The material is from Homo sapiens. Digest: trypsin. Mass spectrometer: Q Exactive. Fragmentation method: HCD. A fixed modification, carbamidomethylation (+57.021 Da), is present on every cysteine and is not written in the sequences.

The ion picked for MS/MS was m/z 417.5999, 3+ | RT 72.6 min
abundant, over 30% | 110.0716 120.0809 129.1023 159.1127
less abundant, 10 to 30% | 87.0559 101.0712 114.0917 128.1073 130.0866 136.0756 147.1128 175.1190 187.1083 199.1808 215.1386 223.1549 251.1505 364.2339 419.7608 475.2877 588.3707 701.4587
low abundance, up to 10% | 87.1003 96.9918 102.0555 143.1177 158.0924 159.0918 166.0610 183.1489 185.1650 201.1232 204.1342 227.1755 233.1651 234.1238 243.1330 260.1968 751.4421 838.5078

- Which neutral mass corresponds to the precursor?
  1249.778 Da, from (m/z − 1.00728) × 3.

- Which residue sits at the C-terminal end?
  Lysine (K).

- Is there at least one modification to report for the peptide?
  No modifications to list.

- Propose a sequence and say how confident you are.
  SVILHLLSQLK, probability 99%

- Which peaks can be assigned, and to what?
  159.1127: a2, 110.0716: imm. H, 129.1023: y1-18, 419.7608: y7^2, 251.1505: internal-LH, 147.1128: y1, 364.2339: internal-ILH, 588.3707: y5, 130.0866: y1-17, 701.4587: y6, 199.1808: internal-IL-28, 223.1549: internal-LH-28, 187.1083: b2, 475.2877: y4, 101.0712: imm. Q, 260.1968: y2, 838.5078: y7, 227.1755: internal-IL, 201.1232: internal-LS

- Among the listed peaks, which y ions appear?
  y1, y2, y4, y5, y6 and y7.